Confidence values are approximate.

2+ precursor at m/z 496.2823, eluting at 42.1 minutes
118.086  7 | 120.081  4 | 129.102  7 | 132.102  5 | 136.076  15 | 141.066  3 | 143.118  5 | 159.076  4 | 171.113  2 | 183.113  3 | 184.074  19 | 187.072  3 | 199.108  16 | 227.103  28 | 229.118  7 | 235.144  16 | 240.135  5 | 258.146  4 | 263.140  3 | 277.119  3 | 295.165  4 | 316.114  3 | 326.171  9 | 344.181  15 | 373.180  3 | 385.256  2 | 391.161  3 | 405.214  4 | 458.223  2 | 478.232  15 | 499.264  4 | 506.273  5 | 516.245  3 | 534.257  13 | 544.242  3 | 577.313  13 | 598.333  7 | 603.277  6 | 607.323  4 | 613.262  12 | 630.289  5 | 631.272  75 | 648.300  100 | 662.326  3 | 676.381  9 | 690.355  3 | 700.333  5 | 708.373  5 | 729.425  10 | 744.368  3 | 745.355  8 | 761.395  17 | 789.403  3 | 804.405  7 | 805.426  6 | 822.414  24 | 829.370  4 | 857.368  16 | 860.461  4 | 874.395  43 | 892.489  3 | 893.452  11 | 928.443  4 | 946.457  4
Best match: VYNNKAAVL
Estimated confidence: 90%
Modifications: none | Precursor mass error: +0.2 ppm | Backbone bonds with an ion: 5 of 8 | Order taken from the database: N3-A6
What each peak is:
118.086  7 [?] | 120.081  4 [?] | 129.102  7 [?] | 132.102  5 [y1] | 136.076  15 [imm(Y)] | 141.066  3 [?] | 143.118  5 [?] | 159.076  4 [?] | 171.113  2 [?] | 183.113  3 [?] | 184.074  19 [?] | 187.072  3 [?] | 199.108  16 [?] | 227.103  28 [?] | 229.118  7 [?] | 235.144  16 [a2] | 240.135  5 [?] | 258.146  4 [?] | 263.140  3 [b2] | 277.119  3 [?] | 295.165  4 [?] | 316.114  3 [?] | 326.171  9 [?] | 344.181  15 [?] | 373.180  3 [?] | 385.256  2 [?] | 391.161  3 [?] | 405.214  4 [?] | 458.223  2 [?] | 478.232  15 [?] | 499.264  4 [?] | 506.273  5 [?] | 516.245  3 [?] | 534.257  13 [?] | 544.242  3 [?] | 577.313  13 [?] | 598.333  7 [?] | 603.277  6 [?] | 607.323  4 [?] | 613.262  12 [?] | 630.289  5 [?] | 631.272  75 [?] | 648.300  100 [?] | 662.326  3 [?] | 676.381  9 [?] | 690.355  3 [b6] | 700.333  5 [?] | 708.373  5 [?] | 729.425  10 [y7] | 744.368  3 [b7-NH3] | 745.355  8 [?] | 761.395  17 [b7] | 789.403  3 [?] | 804.405  7 [?] | 805.426  6 [?] | 822.414  24 [?] | 829.370  4 [?] | 857.368  16 [?] | 860.461  4 [b8] | 874.395  43 [?] | 892.489  3 [y8] | 893.452  11 [?] | 928.443  4 [?] | 946.457  4 [?]
Apparently also in the isolation window: KEFENPEV [z=2] - y1 118.086, b2 258.146, y3 344.181, b3 405.214, y4 458.223, b4 534.257, b5 648.300, b6 745.355, b7 874.395

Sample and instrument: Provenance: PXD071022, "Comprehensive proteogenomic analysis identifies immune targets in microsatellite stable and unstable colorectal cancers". Sample species: Homo sapiens. The sample: material: primary tumor tissue (large intestine); clinical group: colorectal adenocarcinoma; extract: HLA class I peptides (W6/32 immunoprecipitation). Measurement was carried out with no protease digestion. Analysis was carried out on Orbitrap Ascend.